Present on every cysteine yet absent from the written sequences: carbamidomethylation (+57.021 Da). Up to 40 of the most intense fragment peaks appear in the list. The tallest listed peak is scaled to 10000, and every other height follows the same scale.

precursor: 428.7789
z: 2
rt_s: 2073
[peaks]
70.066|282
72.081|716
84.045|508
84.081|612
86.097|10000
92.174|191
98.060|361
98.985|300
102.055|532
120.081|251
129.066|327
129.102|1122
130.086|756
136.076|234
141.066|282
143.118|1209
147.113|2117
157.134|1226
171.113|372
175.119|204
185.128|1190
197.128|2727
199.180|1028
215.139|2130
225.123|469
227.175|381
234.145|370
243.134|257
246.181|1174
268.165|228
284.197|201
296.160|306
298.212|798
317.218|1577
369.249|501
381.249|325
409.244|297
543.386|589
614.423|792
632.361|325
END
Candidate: ELALLAVK
Confidence: high, 99%
Runners-up: none found
Modified residues: none
Formula: C40H73N9O11
Theoretical neutral mass: 855.5430 Da
Precursor mass error: +0.3 ppm
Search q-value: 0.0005
Source protein: Methyl-accepting chemotaxis protein (VSAL_II0170, B6EQF2)
Residues: 525-532
Organism: Aliivibrio salmonicida
Measured neutral mass: 855.543 Da
Fragment matches: 86.097 immonium L/I, 215.139 a2, 147.113 y1, 317.218 y3, 157.134 internal LA-CO, 143.118 internal AV-CO, 185.128 internal LA, 246.181 y2, 129.102 y1-H2O, 199.180 internal LL-CO, 298.212 internal LAL, 614.423 y6, 130.086 y1-NH3, 72.081 immonium V, 84.081 immonium K-NH3, 543.386 y5, 102.055 a1, 84.045 immonium E-H2O, 369.249 internal ALLA, 225.123 b2-H2O, 227.175 internal LL, 171.113 internal AV, 296.160 b3-H2O, 409.244 b4-H2O, 243.134 b2, 284.197 internal LAV

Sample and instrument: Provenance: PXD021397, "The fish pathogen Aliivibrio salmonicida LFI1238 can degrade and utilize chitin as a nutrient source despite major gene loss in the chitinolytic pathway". Material from Aliivibrio salmonicida LFI1238 was analysed. Sample details: strain: LFI1238; medium: minimal medium with 1% beta-chitin as sole carbon source; time: mid-exponential phase. Protease for the digest: trypsin. The peptide ions were fragmented by HCD; the mass spectrometer was Q Exactive.